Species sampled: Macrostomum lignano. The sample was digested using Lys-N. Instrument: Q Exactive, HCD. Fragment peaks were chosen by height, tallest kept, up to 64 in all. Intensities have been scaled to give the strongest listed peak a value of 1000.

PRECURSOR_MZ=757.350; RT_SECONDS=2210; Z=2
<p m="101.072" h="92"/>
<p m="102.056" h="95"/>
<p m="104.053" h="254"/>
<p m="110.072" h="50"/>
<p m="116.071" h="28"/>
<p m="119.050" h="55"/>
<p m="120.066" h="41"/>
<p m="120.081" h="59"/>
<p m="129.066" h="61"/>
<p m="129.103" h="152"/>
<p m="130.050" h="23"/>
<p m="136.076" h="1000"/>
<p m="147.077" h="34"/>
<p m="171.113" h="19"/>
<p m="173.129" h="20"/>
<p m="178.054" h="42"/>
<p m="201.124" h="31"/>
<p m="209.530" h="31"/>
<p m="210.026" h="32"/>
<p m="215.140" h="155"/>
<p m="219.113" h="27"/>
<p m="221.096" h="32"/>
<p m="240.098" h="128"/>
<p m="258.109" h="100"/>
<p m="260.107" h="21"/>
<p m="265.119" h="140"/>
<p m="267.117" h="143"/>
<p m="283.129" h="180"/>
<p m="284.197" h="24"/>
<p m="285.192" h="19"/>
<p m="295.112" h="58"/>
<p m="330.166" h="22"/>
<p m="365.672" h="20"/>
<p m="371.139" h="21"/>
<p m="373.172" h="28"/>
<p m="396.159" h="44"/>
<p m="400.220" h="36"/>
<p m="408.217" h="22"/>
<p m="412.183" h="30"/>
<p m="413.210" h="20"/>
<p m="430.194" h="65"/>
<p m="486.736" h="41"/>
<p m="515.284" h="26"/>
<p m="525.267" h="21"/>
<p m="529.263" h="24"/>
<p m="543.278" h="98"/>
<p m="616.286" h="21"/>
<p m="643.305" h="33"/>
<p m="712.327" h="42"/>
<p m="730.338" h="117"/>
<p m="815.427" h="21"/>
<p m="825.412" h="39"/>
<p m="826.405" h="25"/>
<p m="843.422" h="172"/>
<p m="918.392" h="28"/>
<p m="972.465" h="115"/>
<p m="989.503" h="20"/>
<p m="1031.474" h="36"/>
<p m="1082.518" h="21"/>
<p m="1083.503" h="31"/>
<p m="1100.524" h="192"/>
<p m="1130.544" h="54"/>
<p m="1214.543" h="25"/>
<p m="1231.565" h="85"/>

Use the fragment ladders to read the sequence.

Precursor neutral mass is 1512.685 Da (m/z 757.350, charge state 2+).

b series | from N-terminus | start H+ (1.007):
b(n) 285.192: +284.185 = a mass that would fit K + R
b(n) 400.220: +115.028 = D
b(n) 529.263: +129.043 = E
b(n) 643.305: +114.042 = N
b(n) 730.338: +87.033 = S
b(n) 843.422: +113.084 = L/I
b(n) 972.465: +129.043 = E
b(n) 1100.524: +128.059 = Q
b(n) 1231.565: +131.041 = M
From: last b ion; to: whole peptide (MH+ - H2O); difference: 264.12 = a mass that would fit T + Y

So far the sequence reads <gap 284.185>DENSLEQM<gap 264.12>, with masses in place of the unread parts. Mass does not tell L from I, so L stands for either.

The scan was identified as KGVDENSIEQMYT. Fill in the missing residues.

284.185 Da is KGV, whose residues add up to 284.185.
264.12 Da is YT, whose residues add up to 264.111.
Its calculated mass is 1512.677 Da, and the precursor gives 1512.685.

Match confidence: confident
Peak annotations:
imm Q 101.07
y1-H2O 102.06
imm M 104.05
y1 120.07
imm Y 136.08
int. SI-CO 173.13
int. SI 201.12
int. EQ-H2O 240.10
int. EQ 258.11
int. QM 260.11
y2-H2O 265.12
int. MY-CO 267.12
y2 283.13
b3 285.19
int. MY 295.11
int. SIE 330.17
b7 2+ 365.67
y3-H2O 396.16
b4 400.22
b8-H2O 2+ 413.21
b9 2+ 486.74
b5 529.26
b11 2+ 616.29
b6 643.31
b7-H2O 712.33
b7 730.34
a8 815.43
b8-H2O 825.41
b8 843.42
b9 972.47
b10-H2O 1082.52
b10-NH3 1083.50
b10 1100.52
b11-NH3 1214.54
b11 1231.57